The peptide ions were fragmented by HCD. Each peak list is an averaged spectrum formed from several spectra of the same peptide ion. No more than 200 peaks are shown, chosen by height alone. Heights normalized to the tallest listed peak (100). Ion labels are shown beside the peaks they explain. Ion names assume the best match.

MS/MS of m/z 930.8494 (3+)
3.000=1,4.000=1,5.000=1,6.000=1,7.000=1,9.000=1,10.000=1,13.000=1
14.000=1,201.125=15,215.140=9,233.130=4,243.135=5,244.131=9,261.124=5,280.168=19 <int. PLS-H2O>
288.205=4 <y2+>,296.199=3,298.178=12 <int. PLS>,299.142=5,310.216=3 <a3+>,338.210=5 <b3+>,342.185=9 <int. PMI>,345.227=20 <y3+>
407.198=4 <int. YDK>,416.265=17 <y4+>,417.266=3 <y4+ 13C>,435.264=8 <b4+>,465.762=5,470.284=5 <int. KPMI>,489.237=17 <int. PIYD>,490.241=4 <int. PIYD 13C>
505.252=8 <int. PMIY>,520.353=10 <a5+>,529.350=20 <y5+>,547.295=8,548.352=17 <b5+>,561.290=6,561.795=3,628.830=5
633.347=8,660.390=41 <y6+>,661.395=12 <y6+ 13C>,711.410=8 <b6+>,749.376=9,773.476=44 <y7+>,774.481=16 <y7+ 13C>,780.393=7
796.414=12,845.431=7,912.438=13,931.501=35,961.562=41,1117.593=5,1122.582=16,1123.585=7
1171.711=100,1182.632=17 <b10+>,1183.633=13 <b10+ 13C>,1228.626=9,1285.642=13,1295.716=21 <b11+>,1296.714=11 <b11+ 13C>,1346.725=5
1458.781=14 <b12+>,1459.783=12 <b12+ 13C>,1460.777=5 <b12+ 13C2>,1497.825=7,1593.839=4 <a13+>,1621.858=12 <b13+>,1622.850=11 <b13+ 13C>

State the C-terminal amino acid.
Arginine (R)

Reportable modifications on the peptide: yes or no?
Yes. Present: cyclisation to pyroglutamate on Q1.

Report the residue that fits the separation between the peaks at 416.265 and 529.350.
The step is 113.085; leucine or isoleucine (L/I) has residue mass 113.084 and matches it.

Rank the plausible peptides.
Q[-17.0265]LLPIYDKPMIYYPLSVLMLAGIR (confidence 99%)